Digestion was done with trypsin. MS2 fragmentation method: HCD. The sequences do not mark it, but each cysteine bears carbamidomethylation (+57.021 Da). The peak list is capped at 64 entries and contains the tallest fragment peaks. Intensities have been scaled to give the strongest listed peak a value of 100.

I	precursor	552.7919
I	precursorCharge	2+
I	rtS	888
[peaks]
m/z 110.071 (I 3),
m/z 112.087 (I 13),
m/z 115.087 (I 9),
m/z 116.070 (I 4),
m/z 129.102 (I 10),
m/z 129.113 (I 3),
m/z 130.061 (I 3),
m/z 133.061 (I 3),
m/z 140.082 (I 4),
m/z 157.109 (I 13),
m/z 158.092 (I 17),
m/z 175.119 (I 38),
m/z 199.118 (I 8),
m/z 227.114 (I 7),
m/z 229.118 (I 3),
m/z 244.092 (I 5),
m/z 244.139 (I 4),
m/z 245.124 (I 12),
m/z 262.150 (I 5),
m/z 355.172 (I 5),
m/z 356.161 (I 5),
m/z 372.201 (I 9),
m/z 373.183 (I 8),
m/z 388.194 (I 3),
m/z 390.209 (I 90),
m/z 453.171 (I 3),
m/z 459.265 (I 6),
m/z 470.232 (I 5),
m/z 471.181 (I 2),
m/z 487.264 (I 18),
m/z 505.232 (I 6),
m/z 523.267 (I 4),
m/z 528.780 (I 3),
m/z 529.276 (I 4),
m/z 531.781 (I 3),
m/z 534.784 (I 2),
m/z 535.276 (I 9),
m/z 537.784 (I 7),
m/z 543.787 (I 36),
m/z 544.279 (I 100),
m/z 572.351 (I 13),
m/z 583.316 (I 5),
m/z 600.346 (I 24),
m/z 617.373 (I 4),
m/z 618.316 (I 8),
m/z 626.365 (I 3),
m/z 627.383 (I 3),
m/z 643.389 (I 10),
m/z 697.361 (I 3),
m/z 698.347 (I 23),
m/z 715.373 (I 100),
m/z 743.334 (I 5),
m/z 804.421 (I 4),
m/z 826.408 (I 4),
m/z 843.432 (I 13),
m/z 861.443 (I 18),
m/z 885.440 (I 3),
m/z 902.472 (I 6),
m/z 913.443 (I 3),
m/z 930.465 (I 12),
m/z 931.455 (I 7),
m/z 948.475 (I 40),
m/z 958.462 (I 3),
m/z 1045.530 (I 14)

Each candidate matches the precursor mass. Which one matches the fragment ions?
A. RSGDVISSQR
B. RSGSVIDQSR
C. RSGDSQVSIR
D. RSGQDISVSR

The answer is B, RSGSVIDQSR.

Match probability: 99%
Peak assignments: 112.087 Imm-R-NH3; 129.113 a(1); 157.109 y(1)-H2O; 158.092 y(1)-NH3; 175.119 y(1); 227.114 b(2)-NH3; 229.118 ID internal; 244.092 DQ internal; 244.139 b(2); 245.124 y(2)-NH3; 262.150 y(2); 372.201 y(3)-H2O; 373.183 y(3)-NH3; 388.194 b(4); 390.209 y(3); 459.265 a(5); 470.232 b(5)-NH3; 487.264 b(5); 505.232 y(4); 543.787 precursor-H2O++; 544.279 precursor-NH3++; 572.351 a(6); 583.316 b(6)-NH3; 600.346 b(6); 618.316 y(5); 697.361 b(7)-H2O; 698.347 b(7)-NH3; 715.373 b(7); 804.421 y(7); 826.408 b(8)-NH3; 843.432 b(8); 861.443 y(8); 902.472 a(9); 913.443 b(9)-NH3; 930.465 b(9); 931.455 y(9)-NH3; 948.475 y(9)